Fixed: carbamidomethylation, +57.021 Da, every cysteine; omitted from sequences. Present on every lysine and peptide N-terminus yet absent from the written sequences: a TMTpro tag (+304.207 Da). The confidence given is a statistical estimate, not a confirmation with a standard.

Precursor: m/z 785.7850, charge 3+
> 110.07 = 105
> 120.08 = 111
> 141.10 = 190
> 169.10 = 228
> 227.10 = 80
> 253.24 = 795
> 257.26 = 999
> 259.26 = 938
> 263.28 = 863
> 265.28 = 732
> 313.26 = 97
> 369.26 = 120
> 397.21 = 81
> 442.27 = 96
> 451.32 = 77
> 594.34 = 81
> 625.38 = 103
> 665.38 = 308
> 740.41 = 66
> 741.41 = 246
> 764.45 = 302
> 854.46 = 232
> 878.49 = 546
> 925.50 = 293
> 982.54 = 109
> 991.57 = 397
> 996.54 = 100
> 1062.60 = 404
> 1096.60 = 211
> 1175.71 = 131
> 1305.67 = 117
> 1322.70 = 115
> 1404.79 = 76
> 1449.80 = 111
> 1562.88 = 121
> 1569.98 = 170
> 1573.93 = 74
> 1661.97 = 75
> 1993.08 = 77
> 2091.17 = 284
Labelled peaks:
  451.32 y1
  594.34 b3
  625.38 y3
  665.38 b4
  740.41 y4
  764.45 b5
  854.46 y5
  878.49 b6
  925.50 y6
  982.54 y17(2+)
  991.57 b7
  996.54 y7
  1062.60 b8
  1175.71 b9
Call: STTAVNLALALAANDSSK (99%)
Elemental formula: C89[13C]14H177N23[15N]4O34
Precursor error: +1.2 ppm
Share of listed intensity explained: 31%
Bond coverage: 14 of 17
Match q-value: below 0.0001
Protein: Iron-sulfur cluster transfer protein NUBPL (LOC100760955, A0A8C2LGH1)
Measured neutral mass: 2354.333 Da

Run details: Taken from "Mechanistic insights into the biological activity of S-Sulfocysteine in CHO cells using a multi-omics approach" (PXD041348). Sample organism: Cricetulus griseus. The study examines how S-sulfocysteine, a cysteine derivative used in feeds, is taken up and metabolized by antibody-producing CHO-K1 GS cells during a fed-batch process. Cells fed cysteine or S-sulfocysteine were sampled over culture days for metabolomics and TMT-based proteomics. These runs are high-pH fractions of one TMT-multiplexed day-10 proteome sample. The peptides come from proteins digested with trypsin. Instrument = timsTOF Pro.